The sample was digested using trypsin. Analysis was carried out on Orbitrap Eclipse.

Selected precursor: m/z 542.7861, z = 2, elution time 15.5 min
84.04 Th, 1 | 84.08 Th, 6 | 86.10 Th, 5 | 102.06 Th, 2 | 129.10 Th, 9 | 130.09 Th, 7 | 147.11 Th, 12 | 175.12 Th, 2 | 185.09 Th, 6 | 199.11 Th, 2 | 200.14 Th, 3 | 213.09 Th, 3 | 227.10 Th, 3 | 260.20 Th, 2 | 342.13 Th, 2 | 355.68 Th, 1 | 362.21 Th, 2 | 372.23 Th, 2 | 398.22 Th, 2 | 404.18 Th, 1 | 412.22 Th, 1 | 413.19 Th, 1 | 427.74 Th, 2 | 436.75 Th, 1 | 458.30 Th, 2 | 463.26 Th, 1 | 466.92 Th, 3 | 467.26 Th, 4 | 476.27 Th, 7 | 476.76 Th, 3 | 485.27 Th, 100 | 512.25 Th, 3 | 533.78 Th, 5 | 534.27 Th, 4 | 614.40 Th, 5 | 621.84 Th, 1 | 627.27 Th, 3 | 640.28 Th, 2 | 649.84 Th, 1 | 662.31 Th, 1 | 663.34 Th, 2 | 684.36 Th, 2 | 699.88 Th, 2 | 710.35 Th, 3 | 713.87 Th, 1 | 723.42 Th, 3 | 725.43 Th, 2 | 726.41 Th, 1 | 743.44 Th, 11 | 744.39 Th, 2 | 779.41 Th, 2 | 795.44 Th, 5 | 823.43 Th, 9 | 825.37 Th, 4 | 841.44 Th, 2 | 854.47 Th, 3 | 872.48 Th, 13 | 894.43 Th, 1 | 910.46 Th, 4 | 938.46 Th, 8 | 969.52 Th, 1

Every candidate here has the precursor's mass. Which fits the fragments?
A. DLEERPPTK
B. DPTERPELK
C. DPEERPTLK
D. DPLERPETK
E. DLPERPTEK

Answer C: DPEERPTLK. Matched b and y ion counts: 4 for A, 10 for B, 15 for C, 7 for D and 4 for E.

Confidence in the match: 99%
Peak identities:
immonium E-H2O	84.04
immonium K-NH3	84.08
immonium L/I	86.10
immonium E	102.06
y1-H2O+	129.10
y1-NH3+	130.09
y1+	147.11
a2+	185.09
internal PT	199.11
b2+	213.09
internal PE	227.10
y2+	260.20
b3+	342.13
y6++	372.23
b7-H2O++	404.18
b7++	413.19
y7-H2O++	427.74
y7++	436.75
y4+	458.30
y8-H2O++	476.27
y8-NH3++	476.76
y8++	485.27
internal PEER	512.25
precursor-H2O++	533.78
precursor-NH3++	534.27
y5+	614.40
b5+	627.27
internal PEERPT	710.35
y6-H2O+	725.43
y6-NH3+	726.41
y6+	743.44
b7+	825.37
y7-H2O+	854.47
y7+	872.48
a8+	910.46
b8+	938.46